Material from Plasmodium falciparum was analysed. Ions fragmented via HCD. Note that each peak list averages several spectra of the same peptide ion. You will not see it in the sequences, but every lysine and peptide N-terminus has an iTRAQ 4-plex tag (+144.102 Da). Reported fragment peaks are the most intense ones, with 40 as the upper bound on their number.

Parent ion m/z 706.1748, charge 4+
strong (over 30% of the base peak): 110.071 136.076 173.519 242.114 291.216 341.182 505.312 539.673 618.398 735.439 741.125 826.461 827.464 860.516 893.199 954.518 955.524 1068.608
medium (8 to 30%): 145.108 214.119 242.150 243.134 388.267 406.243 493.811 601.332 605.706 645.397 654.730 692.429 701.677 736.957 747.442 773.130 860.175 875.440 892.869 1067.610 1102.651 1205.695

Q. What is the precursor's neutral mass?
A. 2820.670 Da. Working: subtract the proton mass 1.00728 from the m/z, then multiply by 4.

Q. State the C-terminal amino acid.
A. K = lysine.

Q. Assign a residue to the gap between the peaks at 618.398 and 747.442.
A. The match is glutamate (E): gap 129.044, residue mass 129.043.

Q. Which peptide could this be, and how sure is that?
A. VIEDKLSSALKPTFLELVDK
Match probability: 0.99

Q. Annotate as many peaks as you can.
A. 145.108 intact tag, 243.134 internal-IE, 291.216 y1, 406.243 y2, 493.811 b6++, 505.312 y3, 539.673 b11+++, 601.332 b4, 605.706 b13+++, 618.398 y4, 654.730 b14+++, 692.429 b15+++, 701.677 precursor-H2O++++, 735.439 b16+++, 741.125 y16+++, 747.442 y5, 773.130 b17+++, 860.175 y19+++, 860.516 y6, 1102.651 b16++, 1205.695 y9

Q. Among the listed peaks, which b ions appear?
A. b4, b6, b11, b13, b14, b15, b16 and b17.

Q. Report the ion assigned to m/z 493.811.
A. m/z 493.811 is labelled b6++, which refers to the first 6 residues (VIEDKL), charge 2+.

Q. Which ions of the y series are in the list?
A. y1, y2, y3, y4, y5, y6, y9, y16 and y19.